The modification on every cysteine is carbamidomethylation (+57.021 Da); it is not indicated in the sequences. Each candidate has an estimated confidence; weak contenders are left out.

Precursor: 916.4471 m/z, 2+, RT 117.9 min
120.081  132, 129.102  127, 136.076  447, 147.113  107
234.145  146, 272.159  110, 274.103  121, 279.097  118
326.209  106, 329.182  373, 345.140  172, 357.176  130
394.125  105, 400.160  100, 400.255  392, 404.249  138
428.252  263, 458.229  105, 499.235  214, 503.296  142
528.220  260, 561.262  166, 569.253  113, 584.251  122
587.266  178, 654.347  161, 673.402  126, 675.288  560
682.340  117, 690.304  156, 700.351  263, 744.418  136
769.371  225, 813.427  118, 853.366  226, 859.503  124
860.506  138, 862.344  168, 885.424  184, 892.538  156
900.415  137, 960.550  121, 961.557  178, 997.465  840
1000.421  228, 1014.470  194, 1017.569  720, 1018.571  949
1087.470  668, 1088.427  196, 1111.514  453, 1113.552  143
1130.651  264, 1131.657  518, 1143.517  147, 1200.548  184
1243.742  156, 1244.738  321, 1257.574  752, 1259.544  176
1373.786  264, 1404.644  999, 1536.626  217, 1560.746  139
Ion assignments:
- 147.113: y1
- 561.262: y5
- 690.304: y6
- 853.366: y7
- 1087.470: y9
- 1200.548: y10
- 1257.574: y11
- 1404.644: y12
- 1560.746: y14
- 272.159: b3
- 329.182: b4
- 428.252: b5
- 129.102: y1-H2O
- 400.255: a5
- 120.081: F immonium
- 136.076: Y immonium
Suggested sequence: TGLGVFGLSFYENNADK
ID confidence: confident
Calculated mass: 1830.8788 Da
Error: +0.4 ppm
Share of listed intensity explained: 32%
Backbone bonds with an ion: 10 of 16
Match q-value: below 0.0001
Measured neutral mass: 1830.880 Da
Likely also present: DFHQFPLEEDYDVNPMDSYGLSK/3 at m/z 916.07, with y2 234.145, b3 400.160, y4 404.249, b4 528.220, y6 654.347, b5 675.288, y7 769.371, b7 885.424, y8 900.415, y9 997.465, b8 1014.470, y10 1111.514, b9 1143.517, b12 1536.626

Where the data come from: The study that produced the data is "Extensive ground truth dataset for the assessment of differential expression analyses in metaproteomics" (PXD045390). Digestion was done with trypsin. Spectra were recorded on Orbitrap Exploris 480 using HCD fragmentation.